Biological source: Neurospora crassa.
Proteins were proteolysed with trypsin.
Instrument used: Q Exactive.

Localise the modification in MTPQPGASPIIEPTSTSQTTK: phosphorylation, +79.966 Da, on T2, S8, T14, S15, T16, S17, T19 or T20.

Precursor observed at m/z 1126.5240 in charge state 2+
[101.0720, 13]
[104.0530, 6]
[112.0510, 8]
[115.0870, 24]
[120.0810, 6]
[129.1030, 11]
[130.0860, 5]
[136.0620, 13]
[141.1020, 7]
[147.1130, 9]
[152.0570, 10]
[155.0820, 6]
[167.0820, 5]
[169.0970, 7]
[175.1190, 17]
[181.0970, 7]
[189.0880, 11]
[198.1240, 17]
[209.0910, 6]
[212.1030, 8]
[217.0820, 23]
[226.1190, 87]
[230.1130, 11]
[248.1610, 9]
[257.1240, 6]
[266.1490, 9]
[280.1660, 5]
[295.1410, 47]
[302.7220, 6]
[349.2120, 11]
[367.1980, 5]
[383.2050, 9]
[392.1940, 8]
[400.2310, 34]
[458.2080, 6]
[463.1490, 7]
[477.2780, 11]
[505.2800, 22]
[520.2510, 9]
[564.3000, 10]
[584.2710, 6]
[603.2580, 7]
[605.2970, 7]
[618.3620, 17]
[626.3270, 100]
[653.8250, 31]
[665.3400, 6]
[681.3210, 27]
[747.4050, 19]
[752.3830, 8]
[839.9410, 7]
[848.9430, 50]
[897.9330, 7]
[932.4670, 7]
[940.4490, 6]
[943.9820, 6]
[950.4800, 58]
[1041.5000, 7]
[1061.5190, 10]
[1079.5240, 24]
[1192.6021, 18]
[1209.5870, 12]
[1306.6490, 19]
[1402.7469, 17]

ion(s): b4 at 458.2080 and y17(2+) at 897.9330 | fits: S8 | does not fit: T2. Ion(s) y9 at 950.4800, y10 at 1079.5240 and y11 at 1192.6021: match for S8, no match for T14. For y9 at 950.4800, y10 at 1079.5240 and y11 at 1192.6021, S8 gives a match and placement on S15 gives none. Site assignment: S8 (MTPQPGAS[+79.9663]PIIEPTSTSQTTK).

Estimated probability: 99%
Fragment ions:
101.0720: imm Q
104.0530: imm M
129.1030: y1-18
130.0860: y1-17
147.1130: y1
226.1190: internal PGA
248.1610: y2
349.2120: y3
458.2080: b4
564.3000: y5
603.2580: internal PGAS[+79.9663]PI
752.3830: y7
848.9430: y17-98(2+)
897.9330: y17(2+)
932.4670: y9-18
950.4800: y9
1061.5190: y10-18
1079.5240: y10
1192.6021: y11
1402.7469: y13